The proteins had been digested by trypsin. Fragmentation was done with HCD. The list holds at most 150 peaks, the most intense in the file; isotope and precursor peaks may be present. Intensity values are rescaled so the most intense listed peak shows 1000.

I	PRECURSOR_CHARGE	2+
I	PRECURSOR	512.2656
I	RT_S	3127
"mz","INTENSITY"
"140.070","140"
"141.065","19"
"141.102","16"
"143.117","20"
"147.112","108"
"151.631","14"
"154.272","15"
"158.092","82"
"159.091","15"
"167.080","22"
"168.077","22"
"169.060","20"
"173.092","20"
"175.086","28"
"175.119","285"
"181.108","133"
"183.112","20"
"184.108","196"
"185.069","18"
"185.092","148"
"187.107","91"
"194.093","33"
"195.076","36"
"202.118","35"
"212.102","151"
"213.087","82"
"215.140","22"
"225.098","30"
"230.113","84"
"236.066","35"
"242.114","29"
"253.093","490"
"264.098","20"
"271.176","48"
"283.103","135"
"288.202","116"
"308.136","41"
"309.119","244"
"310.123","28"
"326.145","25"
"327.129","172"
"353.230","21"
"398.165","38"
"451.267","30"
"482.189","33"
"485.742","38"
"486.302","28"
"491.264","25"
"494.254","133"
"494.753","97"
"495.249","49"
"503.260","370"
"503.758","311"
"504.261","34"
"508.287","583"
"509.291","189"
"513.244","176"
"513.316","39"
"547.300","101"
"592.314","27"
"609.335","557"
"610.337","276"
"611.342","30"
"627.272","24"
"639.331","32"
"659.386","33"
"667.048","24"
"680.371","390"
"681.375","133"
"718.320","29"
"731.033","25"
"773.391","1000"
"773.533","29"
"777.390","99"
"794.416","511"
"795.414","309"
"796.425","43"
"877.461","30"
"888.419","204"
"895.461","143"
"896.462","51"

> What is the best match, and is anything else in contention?
QTNATGYLR
Reliability: confident, 99%

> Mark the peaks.
158.092: y1-NH3, 173.092: internal AT, 175.119: y1, 202.118: a2, 212.102: b2-H2O, 213.087: b2-NH3, 230.113: b2, 271.176: y2-NH3, 288.202: y2, 326.145: b3-H2O, 327.129: b3-NH3, 398.165: b4-NH3, 451.267: y3, 491.264: y4-NH3, 503.260: p-H2O(2+), 503.758: p-H2O(2+)+i, 504.261: p-H2O(2+)+2i, 508.287: y4, 509.291: y4+i, 592.314: y5-NH3, 609.335: y5, 610.337: y5+i, 611.342: y5+2i, 680.371: y6, 681.375: y6+i, 718.320: b7-H2O, 777.390: y7-NH3, 794.416: y7, 795.414: y7+i, 796.425: y7+2i, 895.461: y8, 896.462: y8+i

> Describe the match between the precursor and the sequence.
Theory gives m/z 512.2645; the error is then +2.1 ppm.

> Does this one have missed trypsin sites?
Zero missed sites.